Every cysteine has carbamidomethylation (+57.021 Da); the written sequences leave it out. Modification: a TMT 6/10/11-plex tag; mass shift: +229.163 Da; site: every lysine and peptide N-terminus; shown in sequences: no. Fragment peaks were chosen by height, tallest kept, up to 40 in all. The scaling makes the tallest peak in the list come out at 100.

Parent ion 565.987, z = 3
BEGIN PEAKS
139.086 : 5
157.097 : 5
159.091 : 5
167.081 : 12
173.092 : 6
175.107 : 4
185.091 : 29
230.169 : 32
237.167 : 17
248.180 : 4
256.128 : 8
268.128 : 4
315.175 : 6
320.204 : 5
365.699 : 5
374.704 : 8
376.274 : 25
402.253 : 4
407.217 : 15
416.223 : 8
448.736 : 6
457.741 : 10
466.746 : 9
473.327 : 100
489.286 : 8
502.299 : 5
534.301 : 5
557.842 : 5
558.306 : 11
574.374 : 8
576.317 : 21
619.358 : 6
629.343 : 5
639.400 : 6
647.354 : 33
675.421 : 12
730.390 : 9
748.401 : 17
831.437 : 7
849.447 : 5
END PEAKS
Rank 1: ATSSATTTATTPK (99%)
Mods: only the fixed ones
Chemical formula: C66[13C]8H128N16[15N]2O26
From protein: Uncharacterized protein C19orf47 homolog (2310022A10Rik, G5E8E3)
Residues: 307-319
Order not fixed by the main ion series: A1-T2, T8-A9
Identified fragments:
y2 473.327
b5 647.354
whole tag 230.169
y1 376.274
b4 576.317
b6 748.401
y2^2+ 237.167
y4 675.421
b4-18 558.306
b6-18 730.390
y3 574.374
b3 489.286
b7-18 831.437
a5 619.358
int(AT) 173.092
b7 849.447
b5-18 629.343
b2 402.253

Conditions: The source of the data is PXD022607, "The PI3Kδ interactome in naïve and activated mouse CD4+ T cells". The sample was obtained from Mus musculus. Cleaved with trypsin. These are HCD spectra acquired on Q Exactive Plus.